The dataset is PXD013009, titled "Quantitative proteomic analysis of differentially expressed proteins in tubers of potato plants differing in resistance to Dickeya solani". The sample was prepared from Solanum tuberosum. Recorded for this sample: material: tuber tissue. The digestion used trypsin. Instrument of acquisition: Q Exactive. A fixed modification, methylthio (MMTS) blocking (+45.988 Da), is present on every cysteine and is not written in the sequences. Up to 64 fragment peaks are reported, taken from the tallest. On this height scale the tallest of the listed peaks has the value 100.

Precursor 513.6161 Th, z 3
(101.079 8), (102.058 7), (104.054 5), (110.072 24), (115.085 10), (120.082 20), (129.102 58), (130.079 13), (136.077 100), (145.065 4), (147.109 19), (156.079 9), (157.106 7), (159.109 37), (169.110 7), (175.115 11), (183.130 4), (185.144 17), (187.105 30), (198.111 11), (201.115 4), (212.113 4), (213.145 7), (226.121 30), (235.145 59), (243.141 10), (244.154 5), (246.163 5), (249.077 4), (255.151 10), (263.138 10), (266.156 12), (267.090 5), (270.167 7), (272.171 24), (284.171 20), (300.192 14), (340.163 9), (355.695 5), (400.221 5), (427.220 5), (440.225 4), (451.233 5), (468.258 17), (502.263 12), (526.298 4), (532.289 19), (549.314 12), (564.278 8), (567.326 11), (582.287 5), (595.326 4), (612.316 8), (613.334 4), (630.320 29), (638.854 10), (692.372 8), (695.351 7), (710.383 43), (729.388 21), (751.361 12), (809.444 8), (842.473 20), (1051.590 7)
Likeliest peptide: VYPQNKVPSLEHK
Match probability: 0.99
Formula: C70H111N19O20
Calculated mass: 1537.8253 Da
Mass error: +0.8 ppm
Bonds covered: 7 of 12
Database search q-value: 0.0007
Ions assigned:
(101.079 8) ?, (102.058 7) ?, (104.054 5) ?, (110.072 24) imm. H, (115.085 10) ?, (120.082 20) ?, (129.102 58) y1-H2O+, (130.079 13) ?, (136.077 100) imm. Y, (145.065 4) ?, (147.109 19) ?, (156.079 9) ?, (157.106 7) ?, (159.109 37) ?, (169.110 7) ?, (175.115 11) ?, (183.130 4) ?, (185.144 17) ?, (187.105 30) ?, (198.111 11) ?, (201.115 4) ?, (212.113 4) ?, (213.145 7) ?, (226.121 30) ?, (235.145 59) a2+, (243.141 10) ?, (244.154 5) ?, (246.163 5) ?, (249.077 4) ?, (255.151 10) ?, (263.138 10) b2+, (266.156 12) ?, (267.090 5) ?, (270.167 7) ?, (272.171 24) ?, (284.171 20) y2+, (300.192 14) ?, (340.163 9) int PQN, (355.695 5) y6++, (400.221 5) ?, (427.220 5) int PSLE, (440.225 4) ?, (451.233 5) ?, (468.258 17) int PQNK, (502.263 12) ?, (526.298 4) y4+, (532.289 19) ?, (549.314 12) ?, (564.278 8) int PSLEH, (567.326 11) int PQNKV, (582.287 5) ?, (595.326 4) ?, (612.316 8) ?, (613.334 4) y5+, (630.320 29) ?, (638.854 10) y11++, (692.372 8) y6-H2O+, (695.351 7) ?, (710.383 43) y6+, (729.388 21) ?, (751.361 12) ?, (809.444 8) y7+, (842.473 20) ?, (1051.590 7) y9+